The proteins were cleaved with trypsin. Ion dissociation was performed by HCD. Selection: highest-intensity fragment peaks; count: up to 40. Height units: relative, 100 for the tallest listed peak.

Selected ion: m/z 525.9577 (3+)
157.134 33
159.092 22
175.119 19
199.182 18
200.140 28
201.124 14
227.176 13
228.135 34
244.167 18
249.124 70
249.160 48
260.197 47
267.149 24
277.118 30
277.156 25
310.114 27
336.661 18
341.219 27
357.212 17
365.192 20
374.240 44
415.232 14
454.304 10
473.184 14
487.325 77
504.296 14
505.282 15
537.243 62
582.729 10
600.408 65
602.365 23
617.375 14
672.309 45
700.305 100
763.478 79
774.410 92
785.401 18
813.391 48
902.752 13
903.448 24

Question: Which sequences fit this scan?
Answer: NIHGDYIYLINLK
Conf.: 0.99
Alternatives: nothing close

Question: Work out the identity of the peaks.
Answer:
- 199.182: LI-CO internal
- 200.140: a2
- 227.176: LI internal
- 228.135: b2
- 244.167: y4^2
- 249.160: YI-CO internal
- 260.197: y2
- 277.156: YI internal
- 310.114: HGD internal
- 341.219: LIN internal
- 357.212: y3-NH3
- 365.192: b3
- 374.240: y3
- 454.304: LINL internal
- 487.325: y4
- 537.243: b5
- 600.408: y5
- 672.309: a6
- 700.305: b6
- 763.478: y6
- 785.401: a7
- 813.391: b7

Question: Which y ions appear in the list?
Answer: y2, y3, y4, y5 and y6.

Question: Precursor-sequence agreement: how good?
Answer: From the calculated m/z, 525.9558, an error of +3.5 ppm follows.

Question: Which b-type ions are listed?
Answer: b2, b3, b5, b6 and b7.

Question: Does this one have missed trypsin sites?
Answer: Zero missed sites.